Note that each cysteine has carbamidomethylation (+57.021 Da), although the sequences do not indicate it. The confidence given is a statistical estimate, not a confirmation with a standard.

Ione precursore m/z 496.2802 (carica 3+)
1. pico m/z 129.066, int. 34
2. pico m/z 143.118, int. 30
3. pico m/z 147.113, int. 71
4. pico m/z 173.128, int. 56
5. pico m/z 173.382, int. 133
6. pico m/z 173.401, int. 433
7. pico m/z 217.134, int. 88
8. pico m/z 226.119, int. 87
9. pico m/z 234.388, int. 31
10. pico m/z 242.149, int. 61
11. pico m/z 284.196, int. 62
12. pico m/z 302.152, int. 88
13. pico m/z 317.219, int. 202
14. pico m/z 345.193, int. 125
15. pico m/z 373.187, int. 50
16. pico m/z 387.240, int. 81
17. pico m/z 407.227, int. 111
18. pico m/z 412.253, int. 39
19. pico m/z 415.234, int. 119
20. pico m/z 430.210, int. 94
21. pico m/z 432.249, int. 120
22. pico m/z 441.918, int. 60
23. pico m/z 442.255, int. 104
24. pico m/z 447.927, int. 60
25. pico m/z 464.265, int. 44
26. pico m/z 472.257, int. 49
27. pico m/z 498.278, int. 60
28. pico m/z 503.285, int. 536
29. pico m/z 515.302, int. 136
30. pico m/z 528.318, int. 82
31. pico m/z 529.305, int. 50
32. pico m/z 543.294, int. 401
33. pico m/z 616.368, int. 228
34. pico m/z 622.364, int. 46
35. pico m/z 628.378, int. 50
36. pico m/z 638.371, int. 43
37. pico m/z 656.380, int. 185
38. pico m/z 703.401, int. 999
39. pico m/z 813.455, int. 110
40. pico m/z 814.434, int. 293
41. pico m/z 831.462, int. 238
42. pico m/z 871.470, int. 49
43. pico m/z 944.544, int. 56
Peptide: AGPFGLLQSLADGIK
Confidence: confident
Share of listed intensity explained: 79%
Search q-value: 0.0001
Source protein: NADH-quinone oxidoreductase subunit H (nqo8, A0A0D8FWK4)
Taxon: Ferrimicrobium acidiphilum
Measured neutral mass: 1485.819 Da
Order not shown by the fragments: A1-G2, G13-I14
Peak labels: 129.066 b2; 147.113 y1; 226.119 b3; 242.149 LQ internal; 284.196 GLL internal; 302.152 GPF internal; 317.219 y3; 345.193 a4; 373.187 b4; 407.227 y8-H2O 2+; 412.253 GLLQ internal; 415.234 PFGL internal; 430.210 b5; 432.249 y4; 464.265 y9-NH3 2+; 503.285 y5; 515.302 a6; 528.318 PFGLL internal; 543.294 b6; 616.368 y6; 622.364 y12-H2O 2+; 638.371 b7-H2O; 656.380 b7; 703.401 y7; 813.455 y8-H2O; 814.434 y8-NH3; 831.462 y8; 871.470 b9; 944.544 y9

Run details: This sample is of Ferrimicrobium acidiphilum DSM 19497 origin. Experimental condition: run type: fraction series; strain: DSM 19497; material: cells; fraction: basic reverse phase fraction 06. Peptides were produced with trypsin as the protease. Fragmentation: HCD; instrument: Orbitrap Fusion.